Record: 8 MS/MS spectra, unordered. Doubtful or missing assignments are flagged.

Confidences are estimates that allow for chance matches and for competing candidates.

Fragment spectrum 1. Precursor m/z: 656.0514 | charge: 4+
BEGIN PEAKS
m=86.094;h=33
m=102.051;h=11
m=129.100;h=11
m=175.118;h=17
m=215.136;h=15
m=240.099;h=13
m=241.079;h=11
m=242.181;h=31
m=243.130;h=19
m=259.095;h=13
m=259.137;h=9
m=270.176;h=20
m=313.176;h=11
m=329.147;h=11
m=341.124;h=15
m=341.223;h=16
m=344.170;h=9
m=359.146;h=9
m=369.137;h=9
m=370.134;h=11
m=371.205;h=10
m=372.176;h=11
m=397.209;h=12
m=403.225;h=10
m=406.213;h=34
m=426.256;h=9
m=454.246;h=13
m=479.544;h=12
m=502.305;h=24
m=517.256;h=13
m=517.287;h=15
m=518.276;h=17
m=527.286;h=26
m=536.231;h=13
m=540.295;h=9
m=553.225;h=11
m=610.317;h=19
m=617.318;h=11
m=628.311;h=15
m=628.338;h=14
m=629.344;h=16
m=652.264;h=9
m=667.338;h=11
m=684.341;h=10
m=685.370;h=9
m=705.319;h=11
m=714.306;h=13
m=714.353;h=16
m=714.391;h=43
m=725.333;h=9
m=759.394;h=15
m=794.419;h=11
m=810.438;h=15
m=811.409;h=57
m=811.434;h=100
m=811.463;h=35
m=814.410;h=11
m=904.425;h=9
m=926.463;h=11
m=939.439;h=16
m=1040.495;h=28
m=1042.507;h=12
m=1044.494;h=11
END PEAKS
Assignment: EENM(ox)REGDVTSGM(ox)VKDPPDVLDR
Assignment confidence: 90%
Theoretical neutral mass: 2620.1745 Da
Error: +0.8 ppm
Observed mass: 2620.176 Da
Residues the ladder does not order: N3-K15, L21-D22
Ion assignments: 86.09 -> L/I immonium, 175.12 -> y1, 241.08 -> b2-18, 259.10 -> b2, 397.21 -> y7-18^2, 403.23 -> y3, 406.21 -> y7^2, 502.31 -> y4, 617.32 -> y5, 652.26 -> b12-18^2, 714.35 -> y13-17^2, 714.39 -> y6, 794.42 -> y7-17, 811.43 -> y7, 814.41 -> y15-17^2, 926.46 -> y8, 1042.51 -> y19-18^2

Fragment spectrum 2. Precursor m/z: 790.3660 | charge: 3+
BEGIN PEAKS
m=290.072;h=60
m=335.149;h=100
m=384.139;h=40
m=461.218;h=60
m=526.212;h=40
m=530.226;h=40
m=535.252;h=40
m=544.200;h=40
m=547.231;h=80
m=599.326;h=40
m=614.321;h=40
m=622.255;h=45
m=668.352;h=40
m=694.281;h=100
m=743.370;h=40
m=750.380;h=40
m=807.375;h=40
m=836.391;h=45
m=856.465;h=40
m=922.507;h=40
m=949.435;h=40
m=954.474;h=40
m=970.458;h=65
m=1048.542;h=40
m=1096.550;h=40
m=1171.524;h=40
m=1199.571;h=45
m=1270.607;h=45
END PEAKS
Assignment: SLGIENPVC(cam)EVSNYLFPDC(cam)R
Assignment confidence: 90%
Theoretical neutral mass: 2368.0828 Da
Error: -2.8 ppm
Observed mass: 2368.076 Da
Residues the ladder does not order: S1-N6, P7-C9, S12-Y14, L15-F16, P17-D18, C19-R20
Ion assignments: 335.15 -> y2, 547.23 -> y4, 614.32 -> b6, 807.38 -> y6, 970.46 -> b9, 1171.52 -> y9, 1270.61 -> y10

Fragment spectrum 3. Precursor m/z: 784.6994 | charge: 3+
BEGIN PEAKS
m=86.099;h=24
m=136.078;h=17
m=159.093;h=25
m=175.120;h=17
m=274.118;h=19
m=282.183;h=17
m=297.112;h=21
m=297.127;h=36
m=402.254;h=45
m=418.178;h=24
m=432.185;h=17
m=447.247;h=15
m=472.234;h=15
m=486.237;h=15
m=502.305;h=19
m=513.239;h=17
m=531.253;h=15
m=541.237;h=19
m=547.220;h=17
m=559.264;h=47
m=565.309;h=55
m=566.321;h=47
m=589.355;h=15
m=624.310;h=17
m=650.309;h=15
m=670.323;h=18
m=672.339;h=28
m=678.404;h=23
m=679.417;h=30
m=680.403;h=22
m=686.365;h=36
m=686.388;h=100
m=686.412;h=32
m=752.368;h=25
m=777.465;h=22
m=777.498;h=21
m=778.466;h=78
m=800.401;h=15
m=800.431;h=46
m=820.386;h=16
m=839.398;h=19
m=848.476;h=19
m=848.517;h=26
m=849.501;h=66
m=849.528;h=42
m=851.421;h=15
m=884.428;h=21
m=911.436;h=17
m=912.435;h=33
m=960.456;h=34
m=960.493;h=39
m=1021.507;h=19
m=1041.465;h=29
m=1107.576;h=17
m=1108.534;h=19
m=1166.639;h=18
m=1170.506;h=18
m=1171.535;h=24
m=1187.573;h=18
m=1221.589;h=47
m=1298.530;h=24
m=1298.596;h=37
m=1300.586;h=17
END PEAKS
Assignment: SGDWLLMDNVNFC(cam)NPSVLDR
Assignment confidence: 90%
Theoretical neutral mass: 2351.0675 Da
Error: +3.8 ppm
Observed mass: 2351.076 Da
Residues the ladder does not order: S1-L6, M7-V10, N11-F12, P15-S16, V17-D19
Ion assignments: 86.10 -> L/I immonium, 159.09 -> W immonium, 175.12 -> y1, 502.31 -> y4, 672.34 -> b6, 686.39 -> y6, 800.43 -> y7, 960.46 -> y8, 1221.59 -> y10

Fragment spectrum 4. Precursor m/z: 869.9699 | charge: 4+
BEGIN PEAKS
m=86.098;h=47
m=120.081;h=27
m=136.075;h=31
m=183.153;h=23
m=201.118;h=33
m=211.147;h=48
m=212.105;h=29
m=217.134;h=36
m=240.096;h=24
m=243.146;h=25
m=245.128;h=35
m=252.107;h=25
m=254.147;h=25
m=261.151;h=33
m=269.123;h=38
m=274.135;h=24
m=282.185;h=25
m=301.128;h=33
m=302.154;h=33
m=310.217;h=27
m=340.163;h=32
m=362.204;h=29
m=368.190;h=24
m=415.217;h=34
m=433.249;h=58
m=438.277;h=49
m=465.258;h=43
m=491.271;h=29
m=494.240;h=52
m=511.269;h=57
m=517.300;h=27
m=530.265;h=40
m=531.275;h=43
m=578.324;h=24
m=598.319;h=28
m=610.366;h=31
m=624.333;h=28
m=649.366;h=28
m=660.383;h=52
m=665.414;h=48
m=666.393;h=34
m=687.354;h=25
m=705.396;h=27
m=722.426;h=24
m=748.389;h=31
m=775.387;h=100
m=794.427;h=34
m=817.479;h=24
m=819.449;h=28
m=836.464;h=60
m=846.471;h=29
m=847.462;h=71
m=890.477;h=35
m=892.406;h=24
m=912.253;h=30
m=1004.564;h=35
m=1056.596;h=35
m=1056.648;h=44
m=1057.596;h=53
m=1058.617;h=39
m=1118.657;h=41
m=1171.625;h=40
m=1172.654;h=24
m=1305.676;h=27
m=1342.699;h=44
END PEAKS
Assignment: GNPVLQLNPALPGVFGGPYPFGIDPIWNIATNK
Assignment confidence: 90%
Theoretical neutral mass: 3475.8292 Da
Error: +6.1 ppm
Observed mass: 3475.850 Da
Residues the ladder does not order: G1-P3, L5-L7, P9-A10, L11-I23, P25-A30, N32-K33
Ion assignments: 86.10 -> L/I immonium, 120.08 -> F immonium, 136.08 -> Y immonium, 212.11 -> int. GGP, 243.15 -> y2-18, 261.15 -> y2, 269.12 -> b3, 362.20 -> y3, 368.19 -> b4, 415.22 -> y7-17^2, 511.27 -> int. PIWN, 530.27 -> int. PFGID, 705.40 -> b7-17, 722.43 -> b7, 819.45 -> b8-17, 836.46 -> b8, 1004.56 -> b10, 1056.60 -> y9, 1171.63 -> y10

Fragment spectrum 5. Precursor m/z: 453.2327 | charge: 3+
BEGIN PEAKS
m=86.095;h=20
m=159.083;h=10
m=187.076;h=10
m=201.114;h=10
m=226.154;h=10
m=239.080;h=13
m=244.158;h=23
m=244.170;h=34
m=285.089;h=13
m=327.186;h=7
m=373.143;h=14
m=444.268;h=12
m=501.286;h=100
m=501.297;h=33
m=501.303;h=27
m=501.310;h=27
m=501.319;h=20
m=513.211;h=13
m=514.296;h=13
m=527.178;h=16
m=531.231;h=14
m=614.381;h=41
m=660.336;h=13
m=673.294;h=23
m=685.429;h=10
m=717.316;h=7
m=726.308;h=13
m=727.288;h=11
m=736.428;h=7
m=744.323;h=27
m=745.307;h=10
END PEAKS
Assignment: WDAWNALGSLPK
Assignment confidence: 90%
Theoretical neutral mass: 1356.6826 Da
Error: -4.7 ppm
Observed mass: 1356.676 Da
Residues the ladder does not order: W1-N5, G8-L10, P11-K12
Ion assignments: 86.10 -> L/I immonium, 226.15 -> y2-18, 244.17 -> y2, 501.30 -> y5, 614.38 -> y6, 685.43 -> y7, 726.31 -> b6-18, 727.29 -> b6-17, 744.32 -> b6

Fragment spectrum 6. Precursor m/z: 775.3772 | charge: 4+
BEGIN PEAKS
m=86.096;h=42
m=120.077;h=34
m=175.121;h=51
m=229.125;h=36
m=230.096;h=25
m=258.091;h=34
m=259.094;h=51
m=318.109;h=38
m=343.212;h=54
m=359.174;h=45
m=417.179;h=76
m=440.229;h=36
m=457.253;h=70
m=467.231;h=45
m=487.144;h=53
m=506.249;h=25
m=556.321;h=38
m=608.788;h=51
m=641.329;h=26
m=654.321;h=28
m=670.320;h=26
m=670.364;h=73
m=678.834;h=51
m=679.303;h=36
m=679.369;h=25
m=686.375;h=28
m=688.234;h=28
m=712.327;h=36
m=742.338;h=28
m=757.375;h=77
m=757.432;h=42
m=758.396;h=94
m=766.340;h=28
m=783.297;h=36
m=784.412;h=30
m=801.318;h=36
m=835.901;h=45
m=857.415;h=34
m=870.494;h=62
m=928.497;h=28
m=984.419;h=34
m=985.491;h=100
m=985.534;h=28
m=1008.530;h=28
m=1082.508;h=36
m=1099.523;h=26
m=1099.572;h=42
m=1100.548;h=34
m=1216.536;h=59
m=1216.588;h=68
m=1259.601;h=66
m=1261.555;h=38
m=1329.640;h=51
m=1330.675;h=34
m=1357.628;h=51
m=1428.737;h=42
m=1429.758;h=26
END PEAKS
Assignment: KNIEEWGPFDLVIGGSPC(cam)NDLSNVNPAR
Assignment confidence: 90%
Theoretical neutral mass: 3097.4927 Da
Error: -4.2 ppm
Observed mass: 3097.480 Da
Residues the ladder does not order: K1-G7, P8-D10, I13-P17, C18-N19, L21-S22, P26-A27
Ion assignments: 86.10 -> L/I immonium, 175.12 -> y1, 343.21 -> y3, 417.18 -> int. GPFD, 440.23 -> y4-17, 457.25 -> y4, 556.32 -> y5, 608.79 -> b10^2, 670.36 -> y6, 742.34 -> y14-17^2, 835.90 -> y16^2, 857.42 -> b7, 870.49 -> y8, 985.49 -> y9, 1082.51 -> y10-17, 1259.60 -> y11, 1329.64 -> b11, 1428.74 -> b12

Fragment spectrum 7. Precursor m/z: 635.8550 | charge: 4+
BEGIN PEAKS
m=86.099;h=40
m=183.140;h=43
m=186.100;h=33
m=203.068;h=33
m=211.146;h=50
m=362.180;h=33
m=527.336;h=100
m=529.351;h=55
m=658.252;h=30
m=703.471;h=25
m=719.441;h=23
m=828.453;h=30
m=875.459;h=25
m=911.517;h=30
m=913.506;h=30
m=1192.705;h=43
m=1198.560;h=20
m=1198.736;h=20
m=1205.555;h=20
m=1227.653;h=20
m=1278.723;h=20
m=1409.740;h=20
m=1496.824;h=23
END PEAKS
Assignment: DSGQAFSLEQLRPLLASSLPLAAR
Assignment confidence: 60%
Observed mass: 2539.391 Da
Ion assignments: 86.10 -> L/I immonium, 203.07 -> b2, 527.34 -> y5, 828.45 -> b15^2

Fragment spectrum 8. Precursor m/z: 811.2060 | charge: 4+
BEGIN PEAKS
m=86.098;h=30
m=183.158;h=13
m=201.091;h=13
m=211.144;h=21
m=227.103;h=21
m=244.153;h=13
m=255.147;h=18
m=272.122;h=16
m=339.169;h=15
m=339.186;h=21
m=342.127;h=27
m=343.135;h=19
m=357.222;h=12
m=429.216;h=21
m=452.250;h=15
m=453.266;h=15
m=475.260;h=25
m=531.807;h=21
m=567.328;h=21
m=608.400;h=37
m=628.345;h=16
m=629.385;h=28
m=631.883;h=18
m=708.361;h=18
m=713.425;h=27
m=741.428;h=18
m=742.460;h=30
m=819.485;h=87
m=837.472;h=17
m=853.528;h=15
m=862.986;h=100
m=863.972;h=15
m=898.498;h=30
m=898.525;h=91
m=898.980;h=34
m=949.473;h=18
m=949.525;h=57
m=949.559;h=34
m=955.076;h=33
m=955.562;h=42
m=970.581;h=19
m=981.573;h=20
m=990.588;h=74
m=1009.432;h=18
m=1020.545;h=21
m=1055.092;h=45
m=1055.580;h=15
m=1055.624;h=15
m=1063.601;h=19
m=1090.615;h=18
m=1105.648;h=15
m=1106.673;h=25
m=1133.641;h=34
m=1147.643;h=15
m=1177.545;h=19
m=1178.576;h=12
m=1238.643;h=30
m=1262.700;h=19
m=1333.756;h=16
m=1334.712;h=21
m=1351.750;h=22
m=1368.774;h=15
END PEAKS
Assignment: LQRPLPEDLAEALASGVILC(cam)QLANQLRPR
Assignment confidence: 90%
Theoretical neutral mass: 3240.7765 Da
Error: +5.7 ppm
Observed mass: 3240.795 Da
Residues the ladder does not order: L1-L5, P6-D8, A12-L13, G16-V17, C20-R29
Ion assignments: 86.10 -> L/I immonium, 255.15 -> y2-17, 475.26 -> b8^2, 531.81 -> b9^2, 567.33 -> b10^2, 608.40 -> b5, 628.35 -> y10^2, 741.43 -> y12^2, 819.49 -> y14^2, 837.47 -> y7-17, 862.99 -> y15^2, 898.50 -> y16^2, 949.53 -> b8, 981.57 -> y18-18^2, 990.59 -> y18^2, 1055.09 -> y19^2, 1090.62 -> y20^2, 1105.65 -> a10, 1133.64 -> b10, 1238.64 -> y10-17, 1262.70 -> b11, 1351.75 -> y11-17, 1368.77 -> y11

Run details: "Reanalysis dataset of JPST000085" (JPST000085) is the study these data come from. The specimen is from Homo sapiens. Protease for the digest: trypsin. MS instrument: TripleTOF 5600.